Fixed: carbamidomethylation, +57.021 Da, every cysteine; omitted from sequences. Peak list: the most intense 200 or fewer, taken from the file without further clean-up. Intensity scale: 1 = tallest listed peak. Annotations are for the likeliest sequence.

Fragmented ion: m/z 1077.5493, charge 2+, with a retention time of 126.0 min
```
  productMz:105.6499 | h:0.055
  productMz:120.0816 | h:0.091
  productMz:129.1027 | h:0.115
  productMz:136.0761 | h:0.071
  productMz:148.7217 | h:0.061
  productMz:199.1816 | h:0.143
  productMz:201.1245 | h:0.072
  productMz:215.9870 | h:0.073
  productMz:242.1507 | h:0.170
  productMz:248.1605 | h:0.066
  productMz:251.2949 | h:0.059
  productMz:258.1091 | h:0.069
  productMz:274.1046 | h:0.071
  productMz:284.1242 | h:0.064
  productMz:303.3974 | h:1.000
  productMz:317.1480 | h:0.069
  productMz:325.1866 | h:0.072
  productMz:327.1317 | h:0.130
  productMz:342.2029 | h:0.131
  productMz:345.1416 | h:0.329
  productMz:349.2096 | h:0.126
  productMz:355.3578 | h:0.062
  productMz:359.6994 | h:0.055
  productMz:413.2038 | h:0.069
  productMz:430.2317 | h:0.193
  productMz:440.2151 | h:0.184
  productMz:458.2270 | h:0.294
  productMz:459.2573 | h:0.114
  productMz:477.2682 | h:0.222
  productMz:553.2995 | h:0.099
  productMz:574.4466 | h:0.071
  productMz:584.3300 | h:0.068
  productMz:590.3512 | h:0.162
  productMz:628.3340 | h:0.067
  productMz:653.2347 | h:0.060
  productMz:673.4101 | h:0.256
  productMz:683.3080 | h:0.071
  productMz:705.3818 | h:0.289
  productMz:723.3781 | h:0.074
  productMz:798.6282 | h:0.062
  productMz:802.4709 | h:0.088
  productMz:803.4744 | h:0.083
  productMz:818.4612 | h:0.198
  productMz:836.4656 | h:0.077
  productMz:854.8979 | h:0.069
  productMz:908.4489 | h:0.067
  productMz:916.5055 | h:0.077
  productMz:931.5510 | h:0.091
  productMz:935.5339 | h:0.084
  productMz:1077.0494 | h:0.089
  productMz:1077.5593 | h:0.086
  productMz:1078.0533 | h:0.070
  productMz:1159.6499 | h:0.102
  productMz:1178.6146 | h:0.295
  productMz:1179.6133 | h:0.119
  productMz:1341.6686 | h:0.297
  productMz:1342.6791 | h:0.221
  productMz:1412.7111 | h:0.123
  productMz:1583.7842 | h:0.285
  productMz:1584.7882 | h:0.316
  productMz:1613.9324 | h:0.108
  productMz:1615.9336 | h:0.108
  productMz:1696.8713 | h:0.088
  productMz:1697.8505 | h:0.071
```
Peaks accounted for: 129.1027 [y1-H2O] | 136.0761 [immonium Y] | 201.1245 [b2] | 242.1507 [int. GAI] | 248.1605 [y2] | 258.1091 [int. EGA] | 274.1046 [int. SEG] | 342.2029 [int. LID] | 345.1416 [int. SEGA] | 349.2096 [y3] | 430.2317 [a5] | 440.2151 [b5-H2O] | 458.2270 [b5] | 459.2573 [y4-H2O] | 477.2682 [y4] | 553.2995 [b6-H2O] | 590.3512 [y5] | 628.3340 [b7] | 705.3818 [y6] | 818.4612 [y7] | 931.5510 [y8] | 1178.6146 [y10] | 1179.6133 [y10 13C] | 1341.6686 [y11] | 1342.6791 [y11 13C] | 1412.7111 [y12] | 1583.7842 [y14] | 1584.7882 [y14 13C] | 1696.8713 [y15]
What it could be:
* ISEGAIGNAYSCLIDIQTTK	firm
Mods: only the fixed ones
Elemental formula: C92H152N24O33S
Monoisotopic mass: 2153.0674 Da
Error: +7.7 ppm
Explained intensity: 56%
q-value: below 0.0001
Taxon: Drosophila melanogaster
Precursor neutral mass: 2153.084 Da
Residues the ladder does not order: I1-S2, E3-A5, S11-C12, T19-K20

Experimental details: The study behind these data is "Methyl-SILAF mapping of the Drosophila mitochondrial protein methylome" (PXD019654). Source species: Drosophila melanogaster. Proteolytic enzyme: trypsin. The experiment used HCD for fragmentation.